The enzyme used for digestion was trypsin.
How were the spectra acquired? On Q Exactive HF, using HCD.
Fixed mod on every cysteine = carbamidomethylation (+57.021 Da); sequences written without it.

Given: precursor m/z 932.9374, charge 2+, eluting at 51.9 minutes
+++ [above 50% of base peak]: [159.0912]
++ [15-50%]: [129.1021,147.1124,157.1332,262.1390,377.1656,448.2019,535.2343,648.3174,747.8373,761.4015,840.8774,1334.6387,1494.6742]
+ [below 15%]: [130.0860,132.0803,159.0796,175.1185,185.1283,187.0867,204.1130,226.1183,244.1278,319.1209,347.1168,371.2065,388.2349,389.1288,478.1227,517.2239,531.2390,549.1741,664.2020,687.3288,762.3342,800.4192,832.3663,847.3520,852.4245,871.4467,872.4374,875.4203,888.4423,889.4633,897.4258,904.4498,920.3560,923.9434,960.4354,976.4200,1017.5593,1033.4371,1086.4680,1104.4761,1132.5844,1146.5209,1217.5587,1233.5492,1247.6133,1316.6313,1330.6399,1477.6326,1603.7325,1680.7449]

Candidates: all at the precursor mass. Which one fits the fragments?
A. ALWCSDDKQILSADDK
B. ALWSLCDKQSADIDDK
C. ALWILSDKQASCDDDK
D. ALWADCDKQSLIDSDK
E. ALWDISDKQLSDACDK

Option A, ALWCSDDKQILSADDK.

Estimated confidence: almost certain
Ions assigned:
147.1124 → y1
262.1390 → y2
377.1656 → y3
448.2019 → y4
535.2343 → y5
648.3174 → y6
761.4015 → y7
889.4633 → y8
1017.5593 → y9
1132.5844 → y10
1247.6133 → y11
1334.6387 → y12
1494.6742 → y13
747.8373 → y13++
1680.7449 → y14
840.8774 → y14++
897.4258 → y15++
185.1283 → b2
371.2065 → b3
531.2390 → b4
976.4200 → b8
1104.4761 → b9
1217.5587 → b10
1330.6399 → b11
1603.7325 → b14
129.1021 → y1-H2O
130.0860 → y1-NH3
244.1278 → y2-H2O
517.2239 → y5-H2O
871.4467 → y8-H2O
872.4374 → y8-NH3
1316.6313 → y12-H2O
1477.6326 → y13-NH3
832.3663 → y14-NH3++
1086.4680 → b9-H2O
157.1332 → a2
923.9434 → precursor-H2O++
319.1209 → WC-CO internal
347.1168 → WC internal
389.1288 → SADD internal
478.1227 → CSDD internal
549.1741 → WCSD internal
159.0912 → imm W